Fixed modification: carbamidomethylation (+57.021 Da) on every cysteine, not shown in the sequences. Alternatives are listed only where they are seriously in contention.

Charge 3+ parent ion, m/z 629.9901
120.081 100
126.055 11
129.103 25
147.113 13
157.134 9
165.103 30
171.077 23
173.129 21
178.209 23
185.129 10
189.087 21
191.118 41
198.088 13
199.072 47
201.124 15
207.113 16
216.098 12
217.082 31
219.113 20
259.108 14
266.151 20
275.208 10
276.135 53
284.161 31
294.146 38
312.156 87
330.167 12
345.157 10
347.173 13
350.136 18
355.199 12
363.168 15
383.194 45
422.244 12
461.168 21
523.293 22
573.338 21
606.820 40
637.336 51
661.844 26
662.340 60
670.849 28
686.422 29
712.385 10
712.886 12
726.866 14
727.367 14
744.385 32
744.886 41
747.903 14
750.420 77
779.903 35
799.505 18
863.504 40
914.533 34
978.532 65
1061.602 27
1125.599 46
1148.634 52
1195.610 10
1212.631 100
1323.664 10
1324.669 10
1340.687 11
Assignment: ESIAFQSFDILNTM[Oxidation]KK
How sure: high, 99%
PTMs: oxidation on M14; Chemical formula: C84H134N20O27S; Theoretical neutral mass: 1886.9448 Da; Error: +1.9 ppm; Cleavages seen: 14 of 15
Fragment matches:
m/z 120.081: immonium F
m/z 129.103: y1-18
m/z 147.113: y1
m/z 157.134: internal IA-28
m/z 173.129: internal SI-28
m/z 185.129: internal IA
m/z 189.087: a2
m/z 191.118: internal AF-28
m/z 198.088: internal QS-18
m/z 199.072: b2-18
m/z 201.124: internal SI
m/z 216.098: internal QS
m/z 217.082: b2
m/z 219.113: internal AF
m/z 275.208: y2
m/z 276.135: internal FQ
m/z 312.156: b3-18
m/z 330.167: b3
m/z 345.157: internal FQS-18
m/z 347.173: internal AFQ
m/z 350.136: internal SFD
m/z 363.168: internal FQS
m/z 383.194: b4-18
m/z 422.244: y3
m/z 523.293: y4
m/z 573.338: y5-64
m/z 606.820: y10^2
m/z 637.336: y5
m/z 661.844: y11-18^2
m/z 662.340: y11-17^2
m/z 670.849: y11^2
m/z 686.422: y6-64
m/z 712.385: y12-64^2
m/z 712.886: y12-64^2 M+1
m/z 744.385: y12^2
m/z 744.886: y12^2 M+1
m/z 747.903: y13-64^2
m/z 750.420: y6
m/z 779.903: y13^2
m/z 799.505: y7-64
m/z 863.504: y7
m/z 914.533: y8-64
m/z 978.532: y8
m/z 1061.602: y9-64
m/z 1125.599: y9
m/z 1148.634: y10-64
m/z 1195.610: y10-17
m/z 1212.631: y10
m/z 1323.664: y11-17
m/z 1324.669: y11-17 M+1
m/z 1340.687: y11

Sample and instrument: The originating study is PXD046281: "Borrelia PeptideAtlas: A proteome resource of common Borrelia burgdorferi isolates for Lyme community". Derived from Borreliella burgdorferi. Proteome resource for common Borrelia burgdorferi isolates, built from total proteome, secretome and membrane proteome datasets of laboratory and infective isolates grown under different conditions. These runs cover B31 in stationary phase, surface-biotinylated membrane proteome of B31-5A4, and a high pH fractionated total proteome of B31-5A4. Sample details: run type: fraction series; strain: B31-5A4; extract: total proteome, high pH reversed-phase fractionation; fraction: fraction 12.